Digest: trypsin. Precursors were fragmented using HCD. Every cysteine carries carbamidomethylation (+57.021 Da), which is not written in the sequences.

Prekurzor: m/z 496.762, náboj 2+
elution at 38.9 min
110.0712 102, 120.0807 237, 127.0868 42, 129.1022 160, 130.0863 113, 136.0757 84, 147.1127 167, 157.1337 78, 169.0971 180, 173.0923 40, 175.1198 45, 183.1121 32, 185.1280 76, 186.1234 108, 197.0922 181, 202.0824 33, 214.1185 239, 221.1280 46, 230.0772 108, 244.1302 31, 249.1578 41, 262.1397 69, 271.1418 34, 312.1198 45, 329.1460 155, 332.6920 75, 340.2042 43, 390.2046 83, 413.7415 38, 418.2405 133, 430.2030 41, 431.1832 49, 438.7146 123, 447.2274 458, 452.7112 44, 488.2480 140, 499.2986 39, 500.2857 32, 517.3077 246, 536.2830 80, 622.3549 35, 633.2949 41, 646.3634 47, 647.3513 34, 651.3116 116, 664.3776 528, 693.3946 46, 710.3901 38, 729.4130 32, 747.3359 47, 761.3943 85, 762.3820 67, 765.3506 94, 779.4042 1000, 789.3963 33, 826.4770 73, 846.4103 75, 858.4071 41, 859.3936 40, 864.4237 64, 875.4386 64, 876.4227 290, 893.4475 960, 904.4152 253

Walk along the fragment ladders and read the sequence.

The precursor has m/z 496.762 and charge 2+, which gives a neutral mass of 991.509 Da.

The y-ion series, read from the C-terminus, with a start of 19.018 (water plus a proton):
y1 147.1127: +128.0949 = K
y2 262.1397: +115.0270 = D
y3 418.2405: +156.1008 = R
y4 517.3077: +99.0672 = V
y5 664.3776: +147.0699 = F
y6 779.4042: +115.0266 = D
y7 893.4475: +114.0433 = N
Intact peptide (MH+) less the final y ion: 99.07 = V

The b series is read from the N-terminus and starts from a proton (1.007):
b2 214.1185: +213.1112 = maybe G + R, or N + V; order not shown
b3 329.1460: +115.0275 = D
b? 846.4103: +517.2643 = an unread stretch
End of the b ladder to MH+ - H2O: 128.10 = K

The spectrum is assigned to VNDFVRDK, calculated mass 991.509 Da.

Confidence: confident
Matched peaks: imm(F) 120.0807; y1-H2O 129.1022; y1-NH3 130.0863; y1 147.1127; a2 186.1234; b2-NH3 197.0922; int(ND-CO) 202.0824; b2 214.1185; int(ND) 230.0772; y2-H2O 244.1302; y2 262.1397; b3-NH3 312.1198; b3 329.1460; y5++ 332.6920; y6++ 390.2046; y3 418.2405; y7-NH3++ 438.7146; y7++ 447.2274; prec-NH3++ 488.2480; y4-H2O 499.2986; y4-NH3 500.2857; y4 517.3077; y5-H2O 646.3634; y5-NH3 647.3513; y5 664.3776; y6-H2O 761.3943; y6-NH3 762.3820; y6 779.4042; b7 846.4103; y7-H2O 875.4386; y7-NH3 876.4227; y7 893.4475